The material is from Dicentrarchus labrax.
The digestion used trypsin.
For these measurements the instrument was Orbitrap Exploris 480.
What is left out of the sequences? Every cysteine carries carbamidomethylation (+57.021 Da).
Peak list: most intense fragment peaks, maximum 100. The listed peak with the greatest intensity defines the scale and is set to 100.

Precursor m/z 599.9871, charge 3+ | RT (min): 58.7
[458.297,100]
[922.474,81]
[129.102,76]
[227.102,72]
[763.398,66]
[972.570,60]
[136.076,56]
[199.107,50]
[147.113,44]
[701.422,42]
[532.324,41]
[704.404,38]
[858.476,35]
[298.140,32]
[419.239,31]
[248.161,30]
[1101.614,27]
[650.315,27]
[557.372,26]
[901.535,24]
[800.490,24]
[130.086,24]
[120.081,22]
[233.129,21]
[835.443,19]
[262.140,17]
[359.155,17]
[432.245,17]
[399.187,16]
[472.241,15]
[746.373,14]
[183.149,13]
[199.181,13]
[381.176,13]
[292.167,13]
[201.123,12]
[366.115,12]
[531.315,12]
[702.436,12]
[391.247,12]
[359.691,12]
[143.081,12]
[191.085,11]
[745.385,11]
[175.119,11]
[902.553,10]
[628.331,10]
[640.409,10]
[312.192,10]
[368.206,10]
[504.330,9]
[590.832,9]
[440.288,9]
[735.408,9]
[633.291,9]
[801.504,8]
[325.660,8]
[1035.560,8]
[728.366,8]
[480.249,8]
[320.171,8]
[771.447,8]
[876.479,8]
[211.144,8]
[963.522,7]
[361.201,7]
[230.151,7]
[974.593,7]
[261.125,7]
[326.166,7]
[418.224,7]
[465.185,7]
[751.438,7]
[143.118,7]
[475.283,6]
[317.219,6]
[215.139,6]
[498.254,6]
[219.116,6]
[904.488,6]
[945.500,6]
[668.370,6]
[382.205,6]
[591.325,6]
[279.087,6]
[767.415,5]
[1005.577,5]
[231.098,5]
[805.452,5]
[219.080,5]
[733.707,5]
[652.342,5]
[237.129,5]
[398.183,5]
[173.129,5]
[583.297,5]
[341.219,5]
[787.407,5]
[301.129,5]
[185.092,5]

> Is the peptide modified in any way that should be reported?
Yes, specifically oxidation on M10.

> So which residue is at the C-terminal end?
Lysine (K).

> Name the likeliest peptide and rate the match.
YKTEQLISMM[+15.9949]VPITK
Confidence: confident, 98%

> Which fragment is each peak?
147.11 = y1; 248.16 = y2; 458.30 = y4; 557.37 = y5; 704.40 = y6; 835.44 = y7; 418.22 = y7^2; 922.47 = y8; 1035.56 = y9; 292.17 = b2; 650.32 = b5; 325.66 = b5^2; 763.40 = b6; 382.21 = b6^2; 876.48 = b7; 963.52 = b8; 129.10 = y1-18; 130.09 = y1-17; 230.15 = y2-18; 440.29 = y4-18; 771.45 = y7-64; 633.29 = b5-17; 745.39 = b6-18; 746.37 = b6-17; 858.48 = b7-18; 945.50 = b8-18; 735.41 = a6; 312.19 = int PIT; 359.16 = int TEQ; 366.12 = int SMM[+15.9949]; 465.19 = int SMM[+15.9949]V; 472.24 = int TEQL; 136.08 = imm. Y

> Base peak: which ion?
The peak at m/z 458.297 is y4: the last 4 residues (PITK), charge 1+.

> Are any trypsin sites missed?
Cleavage was missed after K2, for a total of 1.

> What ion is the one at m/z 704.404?
m/z 704.404 is assigned as y6, that is, the last 6 residues (MVPITK), charge 1+.

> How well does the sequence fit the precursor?
The theoretical m/z is 599.9878, which gives an error of -1.2 ppm.